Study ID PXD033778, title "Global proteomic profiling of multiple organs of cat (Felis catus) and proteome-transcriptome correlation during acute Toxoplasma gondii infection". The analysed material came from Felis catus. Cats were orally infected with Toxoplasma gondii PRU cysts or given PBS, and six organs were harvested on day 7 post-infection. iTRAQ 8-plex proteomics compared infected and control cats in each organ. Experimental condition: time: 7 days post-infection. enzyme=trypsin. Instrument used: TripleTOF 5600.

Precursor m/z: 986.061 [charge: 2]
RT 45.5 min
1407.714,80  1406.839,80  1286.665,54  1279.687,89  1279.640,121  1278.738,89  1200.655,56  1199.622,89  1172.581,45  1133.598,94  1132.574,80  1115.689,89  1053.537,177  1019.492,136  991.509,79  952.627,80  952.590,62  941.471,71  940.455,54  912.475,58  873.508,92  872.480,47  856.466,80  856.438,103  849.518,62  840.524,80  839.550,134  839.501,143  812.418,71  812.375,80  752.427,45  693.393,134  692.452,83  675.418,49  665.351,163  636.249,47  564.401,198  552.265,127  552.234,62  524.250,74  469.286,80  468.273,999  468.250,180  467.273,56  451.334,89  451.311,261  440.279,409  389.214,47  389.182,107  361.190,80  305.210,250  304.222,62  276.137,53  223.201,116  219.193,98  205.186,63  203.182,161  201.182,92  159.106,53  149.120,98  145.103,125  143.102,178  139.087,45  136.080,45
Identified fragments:
468.273 b1
440.279 a1
451.311 y1
305.210 intact tag
564.401 y2
693.393 b4
389.182 int(PGAY)
856.438 b5
1115.689 y6
1278.738 y7
1279.687 b8
692.452 y3
952.627 y5
1407.714 b9
389.214 int(IFQ)
752.427 y10^2
Proposed sequence: (+304.21)-YPGAYYIFQIK(+304.21)
Reliability: high, 99%
Alternative assignments: none close
Calculated mass: 1970.1127 Da | Explained intensity: 42% | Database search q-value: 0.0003 | Source protein: EGF-like domain-containing protein (FBLN5, A0ABI7XRR0) | Location: 374-384 | Observed mass: 1970.107 Da | Residues the ladder does not order: P2-A4, I7-F8